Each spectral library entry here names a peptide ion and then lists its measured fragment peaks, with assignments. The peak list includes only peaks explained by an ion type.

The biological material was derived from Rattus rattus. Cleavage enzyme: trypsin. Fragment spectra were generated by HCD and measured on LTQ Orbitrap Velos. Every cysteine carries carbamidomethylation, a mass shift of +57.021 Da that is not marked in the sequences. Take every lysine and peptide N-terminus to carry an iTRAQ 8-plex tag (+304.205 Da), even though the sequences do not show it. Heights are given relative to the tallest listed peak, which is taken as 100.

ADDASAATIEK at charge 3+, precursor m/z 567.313
187.144	25	int TI-CO
197.129	10	int TI-H2O
215.136	9	int TI
305.210	16	cleaved tag
376.247	34	b1
451.316	47	y1
491.273	42	b2
562.347	22	y2-H2O
580.358	45	y2
606.300	100	b3
677.338	41	b4
693.442	10	y3
736.376	10	a5
746.358	73	b5-H2O
764.368	36	b5
817.397	16	b6-H2O
835.407	23	b6
906.449	12	b7
989.480	19	b8-H2O
Conf.: very high, 99%

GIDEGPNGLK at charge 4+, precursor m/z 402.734
102.055	8	Imm-E
127.087	7	int GP-CO
155.081	5	int GP
212.103	14	int PN
217.082	6	int DE-CO
245.077	10	int DE
269.124	16	int GPN
305.209	8	cleaved tag
326.146	5	int GPNG
362.231	100	b1
445.273	32	y6^2
447.320	13	a2
451.315	82	y1
475.315	22	b2
564.399	6	y2
590.342	34	b3
621.421	8	y3
719.379	5	b4
735.466	4	y4
758.398	5	b5-H2O
776.407	13	b5
Conf.: very high, 99%

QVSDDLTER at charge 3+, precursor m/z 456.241
101.071	13	Imm-Q
158.092	10	y1-NH3
175.119	52	y1
203.066	11	int SD
203.103	7	int TE-CO
231.098	8	int TE
287.135	6	y2-NH3
304.162	9	y2
305.209	10	cleaved tag
318.093	18	int SDD
387.199	5	y3-H2O
388.182	7	y3-NH3
405.209	24	y3
405.273	13	a1
433.268	100	b1
500.283	8	y4-H2O
518.293	34	y4
532.336	7	b2
633.320	23	y5
748.346	14	y6
835.380	16	y7
849.420	6	b5
Conf.: very high, 99%

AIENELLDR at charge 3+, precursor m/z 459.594
102.055	14	Imm-E
158.092	4	y1-NH3
175.119	35	y1
215.139	3	int IE-CO
226.082	10	int EN-H2O
243.135	3	int IE
244.093	7	int EN
273.119	8	y2-NH3
290.146	11	y2
305.210	5	cleaved tag
348.252	6	a1
357.177	3	int IEN
376.247	100	b1
386.203	4	y3-NH3
403.230	32	y3
461.335	7	a2
489.331	28	b2
516.314	27	y4
618.373	13	b3
627.346	4	y5-H2O
645.356	8	y5
732.416	8	b4
742.374	6	y6-NH3
759.400	15	y6
861.458	7	b5
870.432	3	y7-H2O
871.420	8	y7-NH3
888.442	5	y7
Conf.: very high, 99%